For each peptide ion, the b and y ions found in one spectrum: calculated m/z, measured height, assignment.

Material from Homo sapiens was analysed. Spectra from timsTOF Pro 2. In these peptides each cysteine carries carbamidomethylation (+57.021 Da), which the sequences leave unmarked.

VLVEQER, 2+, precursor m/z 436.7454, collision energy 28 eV
773.415	100 "y6"
660.331	89 "y5"
561.263	69 "y4"
432.220	58 "y3"
312.228	16 "b3"
304.162	34 "y2"

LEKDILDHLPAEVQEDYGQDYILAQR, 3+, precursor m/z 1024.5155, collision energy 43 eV
1473.795	48 "b13"
1449.214	70 "b25^2"
1415.206	47 "y24^2"
1351.159	49 "y23^2"
1349.666	50 "b23^2"
1293.645	57 "y22^2"
1236.582	63 "b21^2"
1226.616	7 "y10"
1180.561	23 "y20^2"
1174.647	48 "b10"
1155.050	61 "b20^2"
1097.537	76 "b19^2"
1077.594	31 "b9"
1063.553	55 "y9"
1054.518	39 "y18^2"
1033.507	66 "b18^2"
1006.532	20 "y8"
1004.997	46 "b17^2"
997.976	24 "y17^2"
923.465	49 "b16^2"
878.473	51 "y7"
865.952	51 "b15^2"
849.410	66 "y14^2"
827.451	45 "b7"
801.430	69 "b14^2"
763.446	36 "y6"
737.401	71 "b13^2"
600.383	67 "y5"
599.340	71 "b5"
587.827	100 "b10^2"
487.299	46 "y4"
486.256	57 "b4"

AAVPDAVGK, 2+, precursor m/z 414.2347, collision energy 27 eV
756.425	11 "y8"
685.388	29 "y7"
624.335	12 "b7"
586.320	100 "y6"
489.267	31 "y5"
454.230	9 "b5"
374.240	12 "y4"
339.203	11 "b4"
303.203	10 "y3"
242.150	8 "b3"

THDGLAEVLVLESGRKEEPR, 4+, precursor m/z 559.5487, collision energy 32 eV
1035.547	35 "b10"
958.506	47 "y8"
941.523	26 "y17^2"
936.479	24 "b9"
856.471	24 "y15^2"
823.394	51 "b8"
820.952	31 "y14^2"
756.431	31 "y13^2"
724.326	26 "b7"
706.896	100 "y12^2"
650.354	68 "y11^2"
600.820	92 "y10^2"
595.283	17 "b6"
544.278	81 "y9^2"
530.257	17 "y4"
524.246	27 "b5"
479.757	35 "y8^2"
436.241	35 "y7^2"
411.162	22 "b4"
401.214	39 "y3"
362.667	46 "b7^2"
354.141	36 "b3"
272.172	43 "y2"

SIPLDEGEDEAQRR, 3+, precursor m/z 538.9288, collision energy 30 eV
1204.519	2 "y10"
1089.492	5 "y9"
960.449	14 "y8"
774.385	1 "y6"
712.351	3 "b7"
707.831	100 "y12^2"
659.358	3 "y5"
659.305	42 "y11^2"
602.763	53 "y10^2"
545.250	15 "y9^2"
530.316	18 "y4"
480.728	12 "y8^2"
330.183	18 "y5^2"
265.662	1 "y4^2"

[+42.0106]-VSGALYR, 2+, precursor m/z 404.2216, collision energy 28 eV
633.324	51 "b6"
451.266	60 "y3"
357.177	63 "b4"
338.182	100 "y2"
229.118	56 "b2"

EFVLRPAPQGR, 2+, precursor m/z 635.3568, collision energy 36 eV
1095.595	24 "b10"
1038.573	100 "b9"
813.462	80 "b7"
645.372	93 "b5"
625.342	55 "y6"
457.252	87 "y4"
376.187	43 "b3"

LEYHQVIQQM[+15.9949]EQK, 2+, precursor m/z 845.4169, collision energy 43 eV
1147.578	24 "y9"
1139.584	48 "b9"
1019.519	47 "y8"
1011.526	57 "b8"
920.451	100 "y7"
883.467	95 "b7"
770.383	95 "b6"
679.308	55 "y5"
671.315	84 "b5"
551.249	65 "y4"
543.256	84 "b4"
406.197	83 "b3"

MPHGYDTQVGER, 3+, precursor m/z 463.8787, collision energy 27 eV
1024.469	39 "y9"
930.377	26 "b8"
802.319	46 "b7"
701.271	79 "b6"
588.310	39 "y5"
586.244	29 "b5"
581.268	43 "y10^2"
460.251	100 "y4"
366.159	54 "b3"
361.183	49 "y3"
351.139	19 "b6^2"

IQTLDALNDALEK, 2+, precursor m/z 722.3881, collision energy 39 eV
1202.626	57 "y11"
1101.579	19 "y10"
988.495	74 "y9"
984.500	33 "b9"
873.468	73 "y8"
869.473	52 "b8"
802.430	31 "y7"
689.346	98 "y6"
571.309	100 "b5"
343.198	89 "b3"
276.155	89 "y2"

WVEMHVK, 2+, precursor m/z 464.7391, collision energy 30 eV
782.365	24 "b6"
742.392	100 "y6"
643.323	64 "y5"
514.281	100 "y4"
383.240	85 "y3"

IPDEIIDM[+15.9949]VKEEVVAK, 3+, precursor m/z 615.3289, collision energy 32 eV
1428.693	28 "b12"
1048.571	45 "y9"
943.444	29 "b8"
901.535	45 "y8"
865.948	80 "y15^2"
817.421	100 "y14^2"
802.467	26 "y7"
796.409	32 "b7"
759.908	46 "y13^2"
714.850	32 "b12^2"
695.387	87 "y12^2"
674.372	47 "y6"
638.844	53 "y11^2"
582.302	42 "y10^2"
568.298	45 "b5"
524.789	51 "y9^2"
455.214	41 "b4"
416.287	30 "y4"

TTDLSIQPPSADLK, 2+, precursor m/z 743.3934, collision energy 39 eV
1283.684	51 "y12"
1226.590	49 "b12"
1168.657	70 "y11"
1055.573	37 "y10"
968.541	73 "y9"
855.457	47 "y8"
727.398	100 "y7"
318.130	48 "b3"